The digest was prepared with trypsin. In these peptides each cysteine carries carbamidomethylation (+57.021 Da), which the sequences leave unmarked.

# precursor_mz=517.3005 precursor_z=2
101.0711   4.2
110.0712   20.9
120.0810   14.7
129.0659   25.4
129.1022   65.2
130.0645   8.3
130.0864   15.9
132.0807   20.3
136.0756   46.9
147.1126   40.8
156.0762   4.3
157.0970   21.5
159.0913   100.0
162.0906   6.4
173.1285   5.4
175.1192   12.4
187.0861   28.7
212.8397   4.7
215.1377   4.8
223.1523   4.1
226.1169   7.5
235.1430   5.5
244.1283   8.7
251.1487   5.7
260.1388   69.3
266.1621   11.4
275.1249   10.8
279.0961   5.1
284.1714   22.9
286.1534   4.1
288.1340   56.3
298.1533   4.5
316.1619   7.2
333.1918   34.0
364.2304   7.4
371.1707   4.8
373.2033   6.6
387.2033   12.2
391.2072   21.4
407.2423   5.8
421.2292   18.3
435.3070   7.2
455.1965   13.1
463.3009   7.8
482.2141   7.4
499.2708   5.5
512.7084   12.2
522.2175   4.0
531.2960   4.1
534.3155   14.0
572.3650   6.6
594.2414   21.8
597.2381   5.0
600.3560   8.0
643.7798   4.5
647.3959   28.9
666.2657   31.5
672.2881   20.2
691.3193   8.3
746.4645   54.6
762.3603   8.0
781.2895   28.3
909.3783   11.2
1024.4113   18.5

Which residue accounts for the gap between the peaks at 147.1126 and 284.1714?
The gap amounts to 137.0588; the matching residue is histidine (H) at residue mass 137.0589.

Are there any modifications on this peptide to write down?
The answer is no.

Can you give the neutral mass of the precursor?
Mass (neutral) 1032.586 Da, computed as (m/z − 1.00728) × 2.

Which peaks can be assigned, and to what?
  159.0913 immonium W
  260.1388 a2
  129.1022 y1-H2O
  288.1340 b2
  746.4645 y6
  147.1126 y1
  647.3959 y5
  284.1714 y2
  110.0712 immonium H
  421.2292 y3
  130.0864 y1-NH3
  534.3155 y4
  387.2033 b3
  266.1621 y2-H2O
  275.1249 HH internal
  463.3009 VILH internal
  251.1487 LH internal
  286.1534 WV internal

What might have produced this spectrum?
#1 TWVILHHK (very strong, 99%)